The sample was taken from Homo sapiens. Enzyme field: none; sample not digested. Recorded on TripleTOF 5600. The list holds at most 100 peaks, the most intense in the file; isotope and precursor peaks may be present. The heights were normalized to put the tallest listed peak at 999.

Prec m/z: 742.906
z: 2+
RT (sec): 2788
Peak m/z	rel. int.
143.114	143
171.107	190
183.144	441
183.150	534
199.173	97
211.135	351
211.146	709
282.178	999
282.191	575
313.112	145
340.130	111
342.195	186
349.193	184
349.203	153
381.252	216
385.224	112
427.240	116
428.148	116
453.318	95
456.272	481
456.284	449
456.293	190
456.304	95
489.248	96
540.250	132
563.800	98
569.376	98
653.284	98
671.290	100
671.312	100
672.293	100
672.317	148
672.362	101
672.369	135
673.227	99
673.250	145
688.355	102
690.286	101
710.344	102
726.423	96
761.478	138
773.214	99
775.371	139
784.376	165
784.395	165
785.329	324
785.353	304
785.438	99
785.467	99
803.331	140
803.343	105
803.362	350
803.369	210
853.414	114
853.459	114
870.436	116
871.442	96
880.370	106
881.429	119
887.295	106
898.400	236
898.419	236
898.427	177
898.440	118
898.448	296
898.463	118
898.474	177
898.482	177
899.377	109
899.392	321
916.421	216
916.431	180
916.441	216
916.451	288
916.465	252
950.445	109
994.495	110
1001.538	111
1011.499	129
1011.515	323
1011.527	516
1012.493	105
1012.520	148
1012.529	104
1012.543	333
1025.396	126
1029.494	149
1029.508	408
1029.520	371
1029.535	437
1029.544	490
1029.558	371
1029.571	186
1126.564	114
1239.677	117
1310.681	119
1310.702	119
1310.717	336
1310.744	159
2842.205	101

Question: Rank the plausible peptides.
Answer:
#1 LLDENSMLIPIAVG [99%]

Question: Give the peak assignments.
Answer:
mz,ion
456.284,y5
569.376,y6
342.195,b3
672.317,b6
803.362,b7
916.441,b8
1029.535,b9
1126.564,b10
1239.677,b11
1310.702,b12
785.353,b7-H2O
898.440,b8-H2O
899.392,b8-NH3
1011.515,b9-H2O
199.173,a2
775.371,a7
1001.538,a9
1012.520,b9-H2O isotope

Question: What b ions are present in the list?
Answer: b3, b6, b7, b8, b9, b10, b11 and b12.

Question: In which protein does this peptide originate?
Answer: Lysosome-associated membrane glycoprotein 1 (LAMP1, P11279), residues 376 to 389.

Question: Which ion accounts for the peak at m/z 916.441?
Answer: Identity of m/z 916.441: b8 - the first 8 residues (LLDENSML), charge 1+.